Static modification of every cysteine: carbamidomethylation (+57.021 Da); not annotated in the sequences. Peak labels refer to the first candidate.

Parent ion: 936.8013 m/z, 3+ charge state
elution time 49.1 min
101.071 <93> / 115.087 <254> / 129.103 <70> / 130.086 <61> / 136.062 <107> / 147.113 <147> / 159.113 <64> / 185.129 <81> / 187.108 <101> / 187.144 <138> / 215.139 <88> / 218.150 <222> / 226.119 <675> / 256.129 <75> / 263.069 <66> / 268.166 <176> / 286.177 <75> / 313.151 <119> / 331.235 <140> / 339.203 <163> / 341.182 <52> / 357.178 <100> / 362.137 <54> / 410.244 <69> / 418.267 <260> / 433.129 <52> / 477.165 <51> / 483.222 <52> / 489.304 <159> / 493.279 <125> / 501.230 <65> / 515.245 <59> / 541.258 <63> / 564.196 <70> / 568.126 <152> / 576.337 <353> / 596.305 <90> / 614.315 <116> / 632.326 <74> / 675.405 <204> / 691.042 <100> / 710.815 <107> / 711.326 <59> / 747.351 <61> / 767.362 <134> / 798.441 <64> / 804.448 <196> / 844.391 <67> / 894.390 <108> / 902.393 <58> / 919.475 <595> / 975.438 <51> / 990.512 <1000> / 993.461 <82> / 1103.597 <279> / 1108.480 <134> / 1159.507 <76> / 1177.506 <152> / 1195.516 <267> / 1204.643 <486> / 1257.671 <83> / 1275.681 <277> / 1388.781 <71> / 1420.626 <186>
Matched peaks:
101.07 immonium Q
129.10 y1-H2O
130.09 y1-NH3
147.11 y1
159.11 a2
185.13 int. LA
187.11 b2
187.14 int. TL-CO
215.14 int. TL
218.15 y2
226.12 int. PQ
256.13 b3-H2O
263.07 int. DM[Oxidation]
268.17 int. LAT-H2O
286.18 int. LAT
313.15 int. SPQ
331.24 y3
339.20 int. PQL
357.18 b4-H2O
362.14 int. DM[Oxidation]V
410.24 int. PQLA
418.27 y4
477.17 int. DM[Oxidation]VD
489.30 y5
501.23 b6-H2O
576.34 y6
614.32 b7-H2O
632.33 b7
675.41 y7
747.35 b8
798.44 y16-H2O^2
804.45 y8
894.39 b9
919.48 y9
975.44 b10-H2O
990.51 y10
993.46 b10
1103.60 y11
1108.48 b11
1177.51 b12-H2O
1195.52 b12
1204.64 y12
1257.67 y13-H2O
1275.68 y13
1420.63 b14
Ranking:
#1 VSSTGSIDM[Oxidation]VDSPQLATLADEVSASLAK - 0.99
Molecular formula: C117H198N30O47S; Calculated mass: 2807.3746 Da; Share of listed intensity explained: 82%; Cleavages seen: 21 of 27; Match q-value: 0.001; Protein's organism: Homo sapiens; Precursor neutral mass: 2807.382 Da; Residues whose order the peaks leave open: V1-S2, S3-I7, P13-Q14

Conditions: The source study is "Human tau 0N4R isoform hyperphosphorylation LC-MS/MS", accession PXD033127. Source species: Homo sapiens. The sample: material: recombinant tau 0N4R protein; genotype: wild type tau; treatment: PKA then GSK-3beta phosphorylation. Protease for the digest: trypsin. The instrument in this experiment was Q Exactive.